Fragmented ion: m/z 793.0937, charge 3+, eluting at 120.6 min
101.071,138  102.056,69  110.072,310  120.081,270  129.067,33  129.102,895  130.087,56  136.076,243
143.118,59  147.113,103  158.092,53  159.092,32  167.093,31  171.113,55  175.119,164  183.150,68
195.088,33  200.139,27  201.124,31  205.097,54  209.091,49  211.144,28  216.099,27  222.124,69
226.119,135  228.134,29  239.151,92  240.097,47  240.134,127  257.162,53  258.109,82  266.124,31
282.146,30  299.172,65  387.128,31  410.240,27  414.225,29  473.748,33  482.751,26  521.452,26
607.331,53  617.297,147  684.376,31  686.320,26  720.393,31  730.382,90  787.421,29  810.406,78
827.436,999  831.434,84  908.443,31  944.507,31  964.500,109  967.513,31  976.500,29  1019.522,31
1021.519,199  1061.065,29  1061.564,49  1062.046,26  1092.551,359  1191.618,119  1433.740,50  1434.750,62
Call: KQGLEQFINKVAGHPLAQNER (confidence 99%)
Chemical formula: C104H169N33O31
Monoisotopic mass: 2376.2662 Da
Cleavages seen: 12 of 20
Protein: Sorting nexin-3 (SNX3, O60493)
Species: Homo sapiens
Order not fixed by the main ion series: K1-Q2, G3-Q6, N9-K10, A17-E20
Fragment matches: y(7) = 827.44; y(10) = 1092.55; immonium H = 110.07; immonium F = 120.08; y(9) = 1021.52; y(1) = 175.12; y(5) = 617.30; immonium Q = 101.07; b(2)-NH3 = 240.13; y(11) = 1191.62; y(8) = 964.50; b(2)-H2O = 239.15; y(6) = 730.38; b(7) = 831.43; int. EQ = 258.11; y(7)-NH3 = 810.41; immonium E = 102.06; int. PL-CO = 183.15; int. QGL = 299.17; y(13) iso1 = 1434.75; int. GL-CO = 143.12; int. GL = 171.11; y(1)-NH3 = 158.09; b(2) = 257.16; y(13) = 1433.74; y(19)++ iso1 = 1061.56; int. EQ-H2O = 240.10; int. GH = 195.09; y(8)-H2O++ = 473.75; int. AG = 129.07; int. GH-CO = 167.09; b(6) = 684.38; y(17)-NH3++ = 967.51; int. AGH = 266.12; b(8) = 944.51; int. IN = 228.13; y(19)++ = 1061.07; y(7)++ = 414.23; precursor-NH3+++ = 787.42; int. PL = 211.14; b(4)-NH3 = 410.24; int. IN-CO = 200.14; y(8)++ = 482.75

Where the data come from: Origin (species): Homo sapiens. Protease for the digest: trypsin. MS2 fragmentation method: HCD.